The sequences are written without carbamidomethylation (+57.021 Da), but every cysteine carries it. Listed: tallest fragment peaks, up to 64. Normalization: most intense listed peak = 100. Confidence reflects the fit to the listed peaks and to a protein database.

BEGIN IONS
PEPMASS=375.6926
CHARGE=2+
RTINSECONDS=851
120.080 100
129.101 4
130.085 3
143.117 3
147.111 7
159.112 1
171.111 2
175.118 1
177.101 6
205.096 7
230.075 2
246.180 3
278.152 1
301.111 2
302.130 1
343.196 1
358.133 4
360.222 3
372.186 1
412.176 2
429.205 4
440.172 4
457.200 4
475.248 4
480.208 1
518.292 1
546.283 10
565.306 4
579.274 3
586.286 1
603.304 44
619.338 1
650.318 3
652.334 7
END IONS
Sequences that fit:
1. FGADNVK	confident
Chemical formula: C33H51N9O11
Matched intensity: 81%
From protein: Dedicator of cytokinesis protein 10 (DOCK10, Q96BY6)
Location: 1921-1927
Organism: Homo sapiens
Precursor neutral mass: 749.371 Da
Order not fixed by the main ion series: none
What each peak is: 120.080: immonium F, 129.101: y1-H2O, 130.085: y1-NH3, 147.111: y1, 177.101: a2, 205.096: b2, 230.075: int DN, 246.180: y2, 301.111: int ADN, 343.196: y3-NH3, 358.133: int GADN, 360.222: y3, 475.248: y4, 546.283: y5, 603.304: y6

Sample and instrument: Organism(s): Homo sapiens. Recorded for this sample: strain: HCT116; material: cells, KAT7 immunoprecipitate; extract: anti-KAT7 immunoprecipitation. Proteolytic enzyme: trypsin. Data were collected with HCD fragmentation on Orbitrap Exploris 480.